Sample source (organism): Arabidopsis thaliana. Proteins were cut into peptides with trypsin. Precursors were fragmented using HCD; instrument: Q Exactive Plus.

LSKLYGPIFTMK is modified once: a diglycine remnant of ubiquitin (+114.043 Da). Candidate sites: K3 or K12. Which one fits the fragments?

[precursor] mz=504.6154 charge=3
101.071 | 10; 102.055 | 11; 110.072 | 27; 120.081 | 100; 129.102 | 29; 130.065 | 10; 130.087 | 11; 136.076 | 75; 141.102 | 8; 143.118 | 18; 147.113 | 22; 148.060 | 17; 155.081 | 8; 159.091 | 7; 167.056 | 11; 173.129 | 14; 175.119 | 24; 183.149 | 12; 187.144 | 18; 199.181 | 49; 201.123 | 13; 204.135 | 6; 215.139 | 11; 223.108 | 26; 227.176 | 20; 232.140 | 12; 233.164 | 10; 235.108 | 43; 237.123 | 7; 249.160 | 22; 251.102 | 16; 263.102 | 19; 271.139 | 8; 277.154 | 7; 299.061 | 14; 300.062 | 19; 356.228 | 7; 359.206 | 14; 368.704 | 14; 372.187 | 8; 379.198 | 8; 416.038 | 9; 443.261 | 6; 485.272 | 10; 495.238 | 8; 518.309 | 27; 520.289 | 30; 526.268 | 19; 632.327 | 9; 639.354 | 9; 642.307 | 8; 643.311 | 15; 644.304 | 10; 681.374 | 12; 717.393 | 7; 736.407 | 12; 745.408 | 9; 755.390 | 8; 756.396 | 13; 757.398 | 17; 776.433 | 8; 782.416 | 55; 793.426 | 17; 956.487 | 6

LSK(gg)LYGPIFTMK, modified at K3. y1 at 147.113, y4 at 526.268 and y7 at 793.426 will fit K3 but will not fit K12.

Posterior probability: 99%
Ion assignments:
immonium F 120.08
y1-H2O 129.10
y1-NH3 130.09
immonium Y 136.08
y1 147.11
a2 173.13
b2 201.12
y6^2 368.70
y3 379.20
b3 443.26
b8-NH3^2 485.27
y4 526.27
y5 639.35
y6 736.41
b6 776.43
y7 793.43
y8 956.49